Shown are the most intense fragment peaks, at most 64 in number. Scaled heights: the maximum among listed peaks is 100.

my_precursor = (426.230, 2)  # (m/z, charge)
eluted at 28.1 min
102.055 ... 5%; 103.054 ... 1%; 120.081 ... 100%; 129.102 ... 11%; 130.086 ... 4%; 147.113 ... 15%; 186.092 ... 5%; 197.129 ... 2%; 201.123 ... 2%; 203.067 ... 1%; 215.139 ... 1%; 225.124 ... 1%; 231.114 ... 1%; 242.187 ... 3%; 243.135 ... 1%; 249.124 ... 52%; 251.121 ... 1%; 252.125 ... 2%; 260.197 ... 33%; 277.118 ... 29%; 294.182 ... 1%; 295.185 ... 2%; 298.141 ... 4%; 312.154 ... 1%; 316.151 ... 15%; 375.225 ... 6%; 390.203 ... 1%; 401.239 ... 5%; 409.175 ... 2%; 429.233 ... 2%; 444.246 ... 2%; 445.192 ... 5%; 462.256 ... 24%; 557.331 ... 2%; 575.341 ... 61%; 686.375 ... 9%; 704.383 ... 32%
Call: FEISDLK
Certainty: almost certain, 99%
Modifications: none
Chemical formula: C39H62N8O13
Theoretical neutral mass: 850.4436 Da
Share of listed intensity explained: 95%
Protein match: Transcription termination factor Rho (rho, F0RGE0)
Species: Cellulophaga lytica
Observed mass: 850.445 Da
Peak identities:
102.055 ... 5% (Imm-E); 103.054 ... 1% (?); 120.081 ... 100% (Imm-F); 129.102 ... 11% (y1-H2O); 130.086 ... 4% (y1-NH3); 147.113 ... 15% (y1); 186.092 ... 5% (?); 197.129 ... 2% (?); 201.123 ... 2% (int. IS); 203.067 ... 1% (int. SD); 215.139 ... 1% (int. EI-CO); 225.124 ... 1% (int. EI-H2O); 231.114 ... 1% (?); 242.187 ... 3% (y2-H2O); 243.135 ... 1% (int. EI); 249.124 ... 52% (a2); 251.121 ... 1% (?); 252.125 ... 2% (?); 260.197 ... 33% (y2); 277.118 ... 29% (b2); 294.182 ... 1% (?); 295.185 ... 2% (?); 298.141 ... 4% (int. ISD-H2O); 312.154 ... 1% (?); 316.151 ... 15% (int. ISD); 375.225 ... 6% (y3); 390.203 ... 1% (b3); 401.239 ... 5% (?); 409.175 ... 2% (?); 429.233 ... 2% (int. ISDL); 444.246 ... 2% (y4-H2O); 445.192 ... 5% (int. EISD); 462.256 ... 24% (y4); 557.331 ... 2% (y5-H2O); 575.341 ... 61% (y5); 686.375 ... 9% (y6-H2O); 704.383 ... 32% (y6)

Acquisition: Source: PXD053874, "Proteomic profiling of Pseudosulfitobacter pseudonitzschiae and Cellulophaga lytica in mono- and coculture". The study's record names Cellulophaga lytica and Pseudosulfitobacter pseudonitzschiae. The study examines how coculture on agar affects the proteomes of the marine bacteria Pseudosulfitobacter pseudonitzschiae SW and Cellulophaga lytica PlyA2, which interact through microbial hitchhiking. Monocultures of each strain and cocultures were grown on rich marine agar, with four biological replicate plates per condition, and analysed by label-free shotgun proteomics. Conditions of this sample: material: cells from agar colonies; medium: RMAR agar (1.2% agar). The protease here was trypsin. Fragmentation: HCD; instrument: Orbitrap Exploris 480.